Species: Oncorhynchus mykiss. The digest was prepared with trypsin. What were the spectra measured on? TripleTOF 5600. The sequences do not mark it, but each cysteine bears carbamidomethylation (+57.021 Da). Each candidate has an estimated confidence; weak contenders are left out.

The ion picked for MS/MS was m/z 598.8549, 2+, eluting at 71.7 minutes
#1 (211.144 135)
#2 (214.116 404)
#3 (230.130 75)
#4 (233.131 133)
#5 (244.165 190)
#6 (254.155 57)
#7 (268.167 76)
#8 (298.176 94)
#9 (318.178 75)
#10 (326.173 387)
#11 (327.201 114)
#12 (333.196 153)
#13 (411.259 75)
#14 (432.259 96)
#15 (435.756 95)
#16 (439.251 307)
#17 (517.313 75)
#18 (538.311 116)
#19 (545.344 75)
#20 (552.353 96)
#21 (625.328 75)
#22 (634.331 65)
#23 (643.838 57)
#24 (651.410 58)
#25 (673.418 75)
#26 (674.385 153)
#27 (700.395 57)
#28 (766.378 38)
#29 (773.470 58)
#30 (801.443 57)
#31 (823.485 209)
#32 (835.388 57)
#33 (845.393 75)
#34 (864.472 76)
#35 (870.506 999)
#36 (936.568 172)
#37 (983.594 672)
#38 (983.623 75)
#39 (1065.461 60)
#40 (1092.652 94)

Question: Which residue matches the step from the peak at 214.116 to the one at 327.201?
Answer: With a residue mass of 113.084, leucine or isoleucine (L/I) matches the gap of 113.085.

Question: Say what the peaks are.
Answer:
mz,ion
333.196,y2+ +WK
432.259,y3+ +V
545.344,y4+ +I
674.385,y5+ +E
870.506,y7+ +PV
435.756,y7++
983.594,y8+ +L
214.116,b2+ +NV
327.201,b3+ +L
211.144,int(LP)
439.251,int(LPVE)

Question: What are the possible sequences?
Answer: NVLPVEIVWK
Estimated confidence: very strong

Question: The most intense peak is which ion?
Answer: The ion at m/z 870.506 is y7+, corresponding to the last 7 residues (PVEIVWK), charge 1+.

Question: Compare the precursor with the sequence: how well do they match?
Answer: A theoretical m/z of 598.8555 puts the error at -1.0 ppm.

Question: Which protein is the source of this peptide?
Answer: Receptor-type tyrosine-protein phosphatase C (A0A8K9V614), residues 433 to 442; number of other genes with the same peptide: 10.